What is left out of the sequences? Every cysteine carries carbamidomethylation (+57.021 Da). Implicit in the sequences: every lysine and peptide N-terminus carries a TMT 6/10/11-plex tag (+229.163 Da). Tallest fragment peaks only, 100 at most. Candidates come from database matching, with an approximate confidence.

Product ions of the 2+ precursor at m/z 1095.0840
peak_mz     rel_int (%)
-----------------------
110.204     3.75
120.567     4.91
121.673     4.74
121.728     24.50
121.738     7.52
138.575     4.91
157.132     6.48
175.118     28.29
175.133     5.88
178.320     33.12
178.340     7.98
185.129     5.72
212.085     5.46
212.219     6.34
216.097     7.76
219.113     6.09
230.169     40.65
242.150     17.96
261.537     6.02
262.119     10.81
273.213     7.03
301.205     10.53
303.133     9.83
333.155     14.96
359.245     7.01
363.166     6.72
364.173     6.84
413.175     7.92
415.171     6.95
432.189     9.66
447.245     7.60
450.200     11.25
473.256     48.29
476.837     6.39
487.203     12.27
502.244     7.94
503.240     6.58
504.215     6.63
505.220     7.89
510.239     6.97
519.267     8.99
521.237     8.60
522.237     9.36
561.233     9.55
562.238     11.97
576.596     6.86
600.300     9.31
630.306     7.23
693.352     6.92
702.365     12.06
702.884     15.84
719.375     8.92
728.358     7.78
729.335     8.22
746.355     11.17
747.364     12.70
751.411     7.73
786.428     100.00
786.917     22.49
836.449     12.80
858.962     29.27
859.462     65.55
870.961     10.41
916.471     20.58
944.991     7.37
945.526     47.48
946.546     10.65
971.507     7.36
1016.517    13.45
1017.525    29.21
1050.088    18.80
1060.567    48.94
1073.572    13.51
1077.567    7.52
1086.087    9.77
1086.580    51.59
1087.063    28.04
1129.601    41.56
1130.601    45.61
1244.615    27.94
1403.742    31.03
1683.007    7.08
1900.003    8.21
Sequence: AGDKDDITEPAVCALR
Certainty: 0.99
Theoretical neutral mass: 2188.1564 Da; Error: -1.3 ppm; Intensity explained: 50%; From protein: Junction plakoglobin (JUP, P14923); Location: 445-460; Precursor neutral mass: 2188.153 Da
Peak annotations: 175.118 [y1]; 359.245 [y3]; 519.267 [y4]; 786.428 [y7]; 1016.517 [y9]; 1129.601 [y10]; 1244.615 [y11]; 858.962 [y13++]; 916.471 [y14++]; 944.991 [y15++]; 301.205 [b1]; 473.256 [b3]; 945.526 [b5]; 1060.567 [b6]; 1403.742 [b9]; 702.365 [b9++]; 502.244 [y4-NH3]; 273.213 [a1]; 1086.087 [prec-H2O++]; 1086.580 [prec-NH3++]; 157.132 [int. AL-CO]; 185.129 [int. AL]; 230.169 [cleaved tag]; 1130.601 [y10 isotope]

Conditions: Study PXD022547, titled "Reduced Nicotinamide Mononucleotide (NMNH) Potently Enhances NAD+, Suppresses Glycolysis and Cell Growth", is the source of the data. Organism: Homo sapiens. Proteins extracted in 8 M urea, reduced, alkylated, trypsin digested 14 h, TMT sixplex labelled, pooled, desalted, HPLC fractionated; nano-LC-MS/MS on Orbitrap Fusion Lumos in data-dependent acquisition. Sample conditions: material: cultured cells. Proteins were subjected to digestion with trypsin. For these measurements the instrument was Orbitrap Fusion Lumos and fragmentation was done by HCD.